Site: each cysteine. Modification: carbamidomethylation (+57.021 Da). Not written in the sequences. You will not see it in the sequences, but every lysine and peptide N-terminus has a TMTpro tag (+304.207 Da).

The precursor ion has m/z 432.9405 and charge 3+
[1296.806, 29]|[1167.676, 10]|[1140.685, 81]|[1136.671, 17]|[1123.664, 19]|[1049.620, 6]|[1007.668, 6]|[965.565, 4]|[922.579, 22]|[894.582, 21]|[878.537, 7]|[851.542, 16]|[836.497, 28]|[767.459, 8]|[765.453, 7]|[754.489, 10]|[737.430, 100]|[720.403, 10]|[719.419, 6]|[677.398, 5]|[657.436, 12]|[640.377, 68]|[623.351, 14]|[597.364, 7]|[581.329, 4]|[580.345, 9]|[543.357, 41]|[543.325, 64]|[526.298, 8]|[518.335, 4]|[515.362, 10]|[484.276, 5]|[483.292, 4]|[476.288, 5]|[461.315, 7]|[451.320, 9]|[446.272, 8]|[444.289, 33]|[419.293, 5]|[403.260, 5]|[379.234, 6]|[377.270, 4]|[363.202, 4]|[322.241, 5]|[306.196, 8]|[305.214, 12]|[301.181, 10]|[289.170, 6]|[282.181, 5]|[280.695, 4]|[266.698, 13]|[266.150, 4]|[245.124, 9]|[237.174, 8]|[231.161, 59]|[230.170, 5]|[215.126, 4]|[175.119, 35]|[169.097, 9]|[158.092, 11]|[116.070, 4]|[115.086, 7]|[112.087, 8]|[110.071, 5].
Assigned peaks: y(1)+ +R at 175.12; y(4)+ +ALS at 446.27; y(5)+ +P at 543.33; y(6)+ +P at 640.38; y(7)+ +P at 737.43; y(8)+ +V at 836.50; b(1)+ +R at 461.32; b(1)++ at 231.16; b(2)++ +V at 280.70; b(3)+ +P at 657.44; b(4)+ +P at 754.49; b(5)+ +P at 851.54; b(6)+ +A at 922.58; b(7)++ +L at 518.34; y(1)-NH3+ at 158.09; y(2)-NH3+ at 245.12; y(4)-NH3++ at 215.13; y(5)-NH3+ at 526.30; y(6)-NH3+ at 623.35; y(7)-H2O+ at 719.42; y(7)-NH3+ at 720.40; b(2)-NH3+ at 543.36; a(6)+ at 894.58; parent+ at 1296.81; PA internal at 169.10; PPA internal at 266.15; PAL internal at 282.18; PPPA internal at 363.20; PPAL internal at 379.23; PPPAL internal at 476.29; imm. R-NH3 at 112.09; cleaved tag at 305.21
Top candidate: RVPPPALSR
ID confidence: very strong
Also possible: nothing close
Modifications: only the fixed ones | Formula: C52[13C]7H102N16[15N]2O14 | Precursor mass error: -0.1 ppm | Share of listed intensity explained: 66% | Bond coverage: 8 of 8 | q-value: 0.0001 | Protein's organism: Mus musculus | Observed mass: 1295.800 Da | Order not shown by the fragments: none

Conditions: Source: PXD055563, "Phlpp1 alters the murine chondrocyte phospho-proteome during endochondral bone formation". Species sampled: Mus musculus. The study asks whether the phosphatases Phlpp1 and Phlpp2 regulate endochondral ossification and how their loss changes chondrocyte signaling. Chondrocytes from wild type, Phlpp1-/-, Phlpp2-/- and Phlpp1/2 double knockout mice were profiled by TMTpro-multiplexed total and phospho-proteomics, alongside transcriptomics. The sample: material: chondrocytes; extract: total protein (unenriched); fraction: 04. The peptides come from proteins digested with trypsin. Data acquired on Orbitrap Fusion Lumos.